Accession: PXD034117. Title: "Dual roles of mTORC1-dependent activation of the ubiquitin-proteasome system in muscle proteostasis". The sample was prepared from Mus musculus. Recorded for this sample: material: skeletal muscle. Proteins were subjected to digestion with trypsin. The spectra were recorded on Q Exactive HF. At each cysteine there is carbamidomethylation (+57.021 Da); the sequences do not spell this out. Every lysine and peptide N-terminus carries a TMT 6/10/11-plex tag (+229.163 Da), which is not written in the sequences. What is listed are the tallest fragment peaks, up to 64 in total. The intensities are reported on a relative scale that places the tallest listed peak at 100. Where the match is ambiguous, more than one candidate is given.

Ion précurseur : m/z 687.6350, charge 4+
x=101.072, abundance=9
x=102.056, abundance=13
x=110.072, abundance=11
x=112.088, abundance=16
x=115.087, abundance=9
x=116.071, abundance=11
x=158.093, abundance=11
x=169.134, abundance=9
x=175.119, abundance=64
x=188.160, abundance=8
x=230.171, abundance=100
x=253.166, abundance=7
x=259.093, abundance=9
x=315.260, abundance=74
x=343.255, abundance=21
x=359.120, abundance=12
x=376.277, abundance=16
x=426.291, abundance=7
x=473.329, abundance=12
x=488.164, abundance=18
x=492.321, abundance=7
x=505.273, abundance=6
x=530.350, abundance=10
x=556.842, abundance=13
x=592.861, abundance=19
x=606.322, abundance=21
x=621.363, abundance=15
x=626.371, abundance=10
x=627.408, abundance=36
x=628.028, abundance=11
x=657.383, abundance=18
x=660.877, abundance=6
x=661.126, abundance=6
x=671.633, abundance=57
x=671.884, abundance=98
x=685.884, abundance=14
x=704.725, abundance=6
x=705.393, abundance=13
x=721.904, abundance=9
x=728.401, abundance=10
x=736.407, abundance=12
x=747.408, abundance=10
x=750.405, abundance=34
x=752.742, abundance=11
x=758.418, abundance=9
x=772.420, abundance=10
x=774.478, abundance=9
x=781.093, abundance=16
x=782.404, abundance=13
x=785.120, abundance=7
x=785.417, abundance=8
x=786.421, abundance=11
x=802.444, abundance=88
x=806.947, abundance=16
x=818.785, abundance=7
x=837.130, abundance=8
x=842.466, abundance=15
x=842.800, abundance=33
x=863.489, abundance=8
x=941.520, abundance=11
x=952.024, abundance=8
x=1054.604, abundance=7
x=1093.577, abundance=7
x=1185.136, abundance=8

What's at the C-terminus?
R = arginine.

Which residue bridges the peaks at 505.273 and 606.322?
Observed 101.049, residue mass 101.048, matched to threonine (T).

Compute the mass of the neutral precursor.
The expression (m/z − 1.00728) × 4 evaluates to 2746.511 Da.

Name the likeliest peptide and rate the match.
IM[+15.9949]AEKEEEELLRPVTTTQR
Posterior probability: 0.99

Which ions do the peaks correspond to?
101.072 [imm Q], 102.056 [imm E], 112.088 [imm R-NH3], 158.093 [y1-NH3], 175.119 [y1], 230.171 [whole tag], 315.260 [a1], 343.255 [b1], 426.291 [b2-CH4SO], 505.273 [y4], 592.861 [y10 2+], 606.322 [y5], 626.371 [b4-CH4SO], 657.383 [y11 2+], 671.633 [p-CH4SO 4+], 671.884 [p-CH4SO 4+ M+1], 705.393 [y6], 721.904 [y12 2+], 782.404 [b9 2+], 785.417 [y7-NH3], 786.421 [y13 2+], 802.444 [y7], 941.520 [y8-NH3], 1054.604 [y9-NH3]